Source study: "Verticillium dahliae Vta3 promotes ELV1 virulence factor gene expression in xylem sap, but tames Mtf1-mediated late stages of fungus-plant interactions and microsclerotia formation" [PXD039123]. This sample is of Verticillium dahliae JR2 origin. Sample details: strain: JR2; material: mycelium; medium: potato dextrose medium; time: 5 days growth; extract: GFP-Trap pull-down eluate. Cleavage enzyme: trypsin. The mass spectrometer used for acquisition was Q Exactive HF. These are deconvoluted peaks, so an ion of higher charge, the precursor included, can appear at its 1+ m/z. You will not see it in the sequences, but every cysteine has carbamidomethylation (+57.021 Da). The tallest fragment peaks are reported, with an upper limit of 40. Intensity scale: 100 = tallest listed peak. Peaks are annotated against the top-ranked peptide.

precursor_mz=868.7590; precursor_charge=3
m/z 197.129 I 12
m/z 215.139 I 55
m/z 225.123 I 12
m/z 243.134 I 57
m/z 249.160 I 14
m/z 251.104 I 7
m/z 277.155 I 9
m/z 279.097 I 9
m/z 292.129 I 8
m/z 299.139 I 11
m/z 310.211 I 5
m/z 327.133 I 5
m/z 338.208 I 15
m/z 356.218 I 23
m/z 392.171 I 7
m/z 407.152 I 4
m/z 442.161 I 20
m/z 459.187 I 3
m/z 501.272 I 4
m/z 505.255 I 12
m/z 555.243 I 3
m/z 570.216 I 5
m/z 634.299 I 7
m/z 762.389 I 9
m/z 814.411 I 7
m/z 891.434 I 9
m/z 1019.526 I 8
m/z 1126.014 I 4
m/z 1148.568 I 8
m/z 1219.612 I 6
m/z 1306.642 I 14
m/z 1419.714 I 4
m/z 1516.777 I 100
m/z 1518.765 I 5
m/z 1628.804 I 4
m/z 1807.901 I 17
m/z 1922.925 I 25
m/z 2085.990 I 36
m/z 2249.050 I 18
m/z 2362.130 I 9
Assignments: 392.171 = y3 +GCR; 505.255 = y4 +I; 634.299 = y5 +E; 762.389 = y6 +K; 891.434 = y7 +E; 1019.526 = y8 +K; 1148.568 = y9 +E; 1219.612 = y10 +A; 1306.642 = y11 +S; 1419.714 = y12 +L; 1516.777 = y13 +P; 1807.901 = y15 +YQ; 1922.925 = y16 +D; 2085.990 = y17 +Y; 2249.050 = y18 +Y; 2362.130 = y19 +L; 243.134 = b2 +EL; 356.218 = b3 +L; 814.411 = y14-NH3++; 225.123 = b2-H2O; 338.208 = b3-H2O; 501.272 = b4-H2O; 215.139 = a2; 249.160 = LY-CO internal; 251.104 = YD-CO internal; 277.155 = LY internal; 279.097 = YD internal; 292.129 = YQ internal; 299.139 = YY-CO internal; 327.133 = YY internal; 442.161 = YYD internal; 555.243 = LYYD internal; 570.216 = YDYQ internal
Candidates, best first: {"ELLYYDYQPLSAEKEKEIGCR": "near certain"}
Monoisotopic mass: 2603.2578 Da
Intensity explained: 94%
Bonds covered: 16 of 20
Precursor neutral mass: 2603.255 Da
Residues the ladder does not order: E1-L2, Y7-Q8, G19-R21